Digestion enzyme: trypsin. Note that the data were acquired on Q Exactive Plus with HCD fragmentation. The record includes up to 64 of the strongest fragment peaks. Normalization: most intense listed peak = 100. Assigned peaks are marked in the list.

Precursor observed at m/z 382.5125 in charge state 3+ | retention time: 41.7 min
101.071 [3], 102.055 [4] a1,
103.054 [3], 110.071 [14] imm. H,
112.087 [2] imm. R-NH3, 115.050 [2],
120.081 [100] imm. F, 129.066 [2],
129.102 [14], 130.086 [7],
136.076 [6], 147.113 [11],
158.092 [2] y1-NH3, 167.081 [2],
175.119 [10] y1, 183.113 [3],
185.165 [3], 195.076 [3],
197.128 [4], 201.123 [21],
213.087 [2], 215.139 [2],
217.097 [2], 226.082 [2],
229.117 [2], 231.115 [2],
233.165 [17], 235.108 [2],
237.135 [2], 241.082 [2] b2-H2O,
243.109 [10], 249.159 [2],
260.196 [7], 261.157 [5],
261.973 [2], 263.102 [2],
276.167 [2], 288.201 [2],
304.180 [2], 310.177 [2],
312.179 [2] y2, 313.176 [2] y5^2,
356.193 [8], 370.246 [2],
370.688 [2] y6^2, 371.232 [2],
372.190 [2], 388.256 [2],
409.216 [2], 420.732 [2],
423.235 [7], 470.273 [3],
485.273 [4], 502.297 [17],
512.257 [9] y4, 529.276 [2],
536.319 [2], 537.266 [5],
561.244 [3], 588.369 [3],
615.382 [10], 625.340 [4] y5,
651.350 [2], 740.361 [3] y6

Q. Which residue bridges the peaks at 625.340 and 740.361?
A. Gap of 115.021 observed, consistent with residue mass 115.027 for aspartate (D).

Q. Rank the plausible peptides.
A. EEFDLEAHR (almost certain)

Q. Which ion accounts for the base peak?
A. The peak at m/z 120.081 is the ion imm. F, which here means the immonium ion of phenylalanine.

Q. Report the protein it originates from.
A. Transcriptional adapter 1 (TADA1, Q96BN2), residues 41 to 49.

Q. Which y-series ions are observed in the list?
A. y1, y2, y4, y5 and y6.